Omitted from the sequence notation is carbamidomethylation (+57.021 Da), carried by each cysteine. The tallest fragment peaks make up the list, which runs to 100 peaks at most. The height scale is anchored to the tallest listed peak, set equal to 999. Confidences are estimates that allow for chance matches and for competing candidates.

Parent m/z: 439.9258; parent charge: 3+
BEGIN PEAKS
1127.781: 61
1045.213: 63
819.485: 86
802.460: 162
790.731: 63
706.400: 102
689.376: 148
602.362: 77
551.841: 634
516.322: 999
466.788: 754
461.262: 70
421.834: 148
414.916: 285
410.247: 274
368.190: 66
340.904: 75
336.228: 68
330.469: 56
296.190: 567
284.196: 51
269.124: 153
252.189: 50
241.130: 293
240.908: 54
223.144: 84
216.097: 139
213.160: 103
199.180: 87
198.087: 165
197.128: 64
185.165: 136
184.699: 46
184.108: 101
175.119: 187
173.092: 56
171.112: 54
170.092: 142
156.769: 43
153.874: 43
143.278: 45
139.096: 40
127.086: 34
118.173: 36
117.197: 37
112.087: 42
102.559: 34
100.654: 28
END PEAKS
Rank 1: GGTAVILDIFRR
Confidence in the match: 0.99
Chemical formula: C59H100N18O16
Mass error: -0.7 ppm
Fragment assignments: 112.087 [immonium R-NH3], 171.112 [internal-AV], 173.092 [internal-TA], 175.119 [y1], 185.165 [internal-VI-CO], 198.087 [b3-H2O], 213.160 [internal-VI], 216.097 [b3], 269.124 [b4-H2O], 284.196 [internal-AVI], 296.190 [y4²⁺], 368.190 [b5-H2O], 410.247 [y6²⁺], 461.262 [y3-NH3], 466.788 [y7²⁺], 516.322 [y8²⁺], 551.841 [y9²⁺], 602.362 [y10²⁺], 689.376 [y5-NH3], 706.400 [y5], 802.460 [y6-NH3], 819.485 [y6]

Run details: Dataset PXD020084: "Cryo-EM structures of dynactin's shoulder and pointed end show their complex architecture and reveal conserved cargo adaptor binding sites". The material is from Homo sapiens. Sample conditions: run type: fraction series; material: purified dynactin complex from brain; treatment: BS3 crosslinking; dose: 1.5 mM BS3; time: 2 hours crosslinking at 4 °C; extract: strong cation exchange crosslink enrichment; fraction: SCX fractions 16-17. Digest: trypsin. The peptides were measured on Orbitrap Fusion Lumos.